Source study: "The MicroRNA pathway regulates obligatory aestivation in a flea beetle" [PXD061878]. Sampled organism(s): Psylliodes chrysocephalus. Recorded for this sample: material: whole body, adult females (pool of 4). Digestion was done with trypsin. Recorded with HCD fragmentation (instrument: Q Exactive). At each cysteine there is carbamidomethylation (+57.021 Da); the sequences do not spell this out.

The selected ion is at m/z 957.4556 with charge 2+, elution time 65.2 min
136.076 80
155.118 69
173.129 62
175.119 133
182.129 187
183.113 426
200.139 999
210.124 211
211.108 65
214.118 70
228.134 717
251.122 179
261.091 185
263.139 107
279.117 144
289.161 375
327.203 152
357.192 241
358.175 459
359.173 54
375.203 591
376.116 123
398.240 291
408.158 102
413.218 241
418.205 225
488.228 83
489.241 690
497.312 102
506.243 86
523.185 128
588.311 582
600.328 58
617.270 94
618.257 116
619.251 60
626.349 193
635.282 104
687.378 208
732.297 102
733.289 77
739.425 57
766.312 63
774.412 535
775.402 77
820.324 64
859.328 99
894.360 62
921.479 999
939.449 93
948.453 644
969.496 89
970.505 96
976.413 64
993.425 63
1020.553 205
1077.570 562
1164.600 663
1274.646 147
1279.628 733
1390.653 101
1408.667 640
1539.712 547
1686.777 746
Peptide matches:
  QVFMEDSGVFSVVAENR: very high, 99%
Mods: none
Monoisotopic mass: 1912.8989 Da
Precursor error: -1.2 ppm
Share of listed intensity explained: 83%
Backbone bonds with an ion: 15 of 16
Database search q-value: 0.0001
Source protein: Titin (PSYICH_LOCUS13344, A0A9P0D1M7)
Organism: Psylliodes chrysocephalus
Observed mass: 1912.897 Da
Residues the ladder does not order: Q1-V2
Identified fragments: y1+ (175.119), y2+ (289.161), y3+ (418.205), y4+ (489.241), y5+ (588.311), y6+ (687.378), y7+ (774.412), y8+ (921.479), y9+ (1020.553), y10+ (1077.570), y11+ (1164.600), y12+ (1279.628), y13+ (1408.667), y14+ (1539.712), y15+ (1686.777), b2+ (228.134), b3+ (375.203), b4+ (506.243), b5+ (635.282), b8+ (894.360), b9+ (993.425), y13-H2O+ (1390.653), b2-H2O+ (210.124), b2-NH3+ (211.108), b3-H2O+ (357.192), b3-NH3+ (358.175), b4-H2O+ (488.228), b5-H2O+ (617.270), b5-NH3+ (618.257), b6-H2O+ (732.297), b6-NH3+ (733.289), b7-NH3+ (820.324), b9-NH3+ (976.413), a2+ (200.139), precursor-H2O++ (948.453), internal-FM-CO (251.122), internal-ME (261.091), internal-FM (279.117), internal-MED (376.116), internal-FME (408.158), internal-FMED (523.185)